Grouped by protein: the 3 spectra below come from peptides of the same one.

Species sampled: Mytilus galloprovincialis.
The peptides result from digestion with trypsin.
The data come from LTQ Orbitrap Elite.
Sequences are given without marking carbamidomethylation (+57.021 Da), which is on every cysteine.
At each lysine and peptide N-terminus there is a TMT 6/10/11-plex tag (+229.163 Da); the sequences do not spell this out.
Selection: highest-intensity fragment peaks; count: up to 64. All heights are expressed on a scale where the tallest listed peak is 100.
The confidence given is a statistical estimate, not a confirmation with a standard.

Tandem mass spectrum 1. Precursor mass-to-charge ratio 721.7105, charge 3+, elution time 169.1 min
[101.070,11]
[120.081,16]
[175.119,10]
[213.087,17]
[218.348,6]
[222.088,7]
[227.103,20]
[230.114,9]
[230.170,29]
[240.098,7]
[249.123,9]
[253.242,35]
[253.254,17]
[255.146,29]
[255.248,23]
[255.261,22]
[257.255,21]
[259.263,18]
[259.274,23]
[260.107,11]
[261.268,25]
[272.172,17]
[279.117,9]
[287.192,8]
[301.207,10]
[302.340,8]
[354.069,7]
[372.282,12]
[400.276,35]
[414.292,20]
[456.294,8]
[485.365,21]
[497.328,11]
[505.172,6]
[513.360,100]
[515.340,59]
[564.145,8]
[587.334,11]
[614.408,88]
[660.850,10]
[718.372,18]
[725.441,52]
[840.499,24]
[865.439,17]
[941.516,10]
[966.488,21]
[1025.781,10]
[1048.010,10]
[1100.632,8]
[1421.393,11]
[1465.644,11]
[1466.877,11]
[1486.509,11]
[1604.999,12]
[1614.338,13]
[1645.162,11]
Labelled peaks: 101.070 [Q immonium] | 120.081 [F immonium] | 175.119 [y(1)] | 230.170 [intact tag] | 255.146 [y(2)-NH3] | 272.172 [y(2)] | 287.192 [b(1)] | 372.282 [a(2)] | 400.276 [b(2)] | 456.294 [y(4)] | 485.365 [a(3)] | 513.360 [b(3)] | 587.334 [y(5)] | 718.372 [y(6)] | 725.441 [b(5)] | 865.439 [y(7)] | 941.516 [b(7)] | 966.488 [y(8)]
Ranked matches:
* GLLPDTDQQTFMMALPR - secure

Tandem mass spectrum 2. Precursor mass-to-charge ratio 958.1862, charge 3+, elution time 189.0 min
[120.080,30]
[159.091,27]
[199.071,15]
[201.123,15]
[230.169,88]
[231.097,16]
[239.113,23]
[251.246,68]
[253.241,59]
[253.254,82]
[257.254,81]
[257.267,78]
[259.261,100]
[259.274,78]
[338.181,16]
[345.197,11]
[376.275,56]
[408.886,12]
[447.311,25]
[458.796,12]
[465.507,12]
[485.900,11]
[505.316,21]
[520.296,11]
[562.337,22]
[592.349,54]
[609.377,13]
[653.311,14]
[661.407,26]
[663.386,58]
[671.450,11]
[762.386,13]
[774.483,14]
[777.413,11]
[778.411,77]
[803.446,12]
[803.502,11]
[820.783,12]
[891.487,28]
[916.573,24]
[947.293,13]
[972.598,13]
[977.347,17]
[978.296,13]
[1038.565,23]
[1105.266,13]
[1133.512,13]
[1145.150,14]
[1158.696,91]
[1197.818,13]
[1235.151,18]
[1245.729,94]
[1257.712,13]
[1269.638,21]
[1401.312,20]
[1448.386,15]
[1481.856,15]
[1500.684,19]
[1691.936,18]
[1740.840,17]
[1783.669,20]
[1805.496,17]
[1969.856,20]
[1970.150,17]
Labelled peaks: 120.080 [F immonium] | 230.169 [intact tag] | 345.197 [b(1)] | 376.275 [y(1)] | 458.796 [b(4)++] | 505.316 [y(2)] | 592.349 [y(3)] | 663.386 [y(4)] | 778.411 [y(5)] | 803.502 [b(3)] | 891.487 [y(6)] | 1038.565 [y(7)]
Ranked matches:
* DKTLLESIMDTEFLDASEK - secure

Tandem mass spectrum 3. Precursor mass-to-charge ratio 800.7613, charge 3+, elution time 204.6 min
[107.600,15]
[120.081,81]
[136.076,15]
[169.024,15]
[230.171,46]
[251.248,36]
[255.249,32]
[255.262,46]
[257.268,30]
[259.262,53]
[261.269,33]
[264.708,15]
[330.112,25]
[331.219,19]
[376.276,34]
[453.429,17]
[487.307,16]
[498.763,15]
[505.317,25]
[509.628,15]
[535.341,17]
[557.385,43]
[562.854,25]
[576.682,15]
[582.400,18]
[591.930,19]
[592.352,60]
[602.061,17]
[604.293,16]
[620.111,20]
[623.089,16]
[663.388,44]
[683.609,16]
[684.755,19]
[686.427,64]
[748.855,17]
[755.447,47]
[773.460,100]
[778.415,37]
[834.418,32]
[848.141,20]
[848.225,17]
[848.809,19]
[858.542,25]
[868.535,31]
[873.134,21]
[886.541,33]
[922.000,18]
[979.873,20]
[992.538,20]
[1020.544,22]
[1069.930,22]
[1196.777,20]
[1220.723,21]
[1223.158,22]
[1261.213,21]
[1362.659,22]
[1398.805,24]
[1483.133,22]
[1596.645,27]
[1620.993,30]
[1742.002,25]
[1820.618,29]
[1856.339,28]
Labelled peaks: 120.081 [F immonium] | 230.171 [intact tag] | 331.219 [b(1)] | 376.276 [y(1)] | 487.307 [y(2)-H2O] | 505.317 [y(2)] | 557.385 [b(3)] | 592.352 [y(3)] | 663.388 [y(4)] | 686.427 [b(4)] | 748.855 [y(11)-H2O++] | 755.447 [b(5)-H2O] | 773.460 [b(5)] | 778.415 [y(5)] | 868.535 [b(6)-H2O] | 886.541 [b(6)] | 1020.544 [y(7)-H2O]
Ranked matches:
* TLLESIMDTEFLDASEK - secure

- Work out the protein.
  Meckelin (MGAL_10B078930, A0A8B6E5U8).

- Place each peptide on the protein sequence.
  GLLPDTDQQTFMMALPR (438-454), DKTLLESIMDTEFLDASEK (517-535), TLLESIMDTEFLDASEK (519-535).

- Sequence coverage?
  Residue count: 36 covered of 614 total (6%).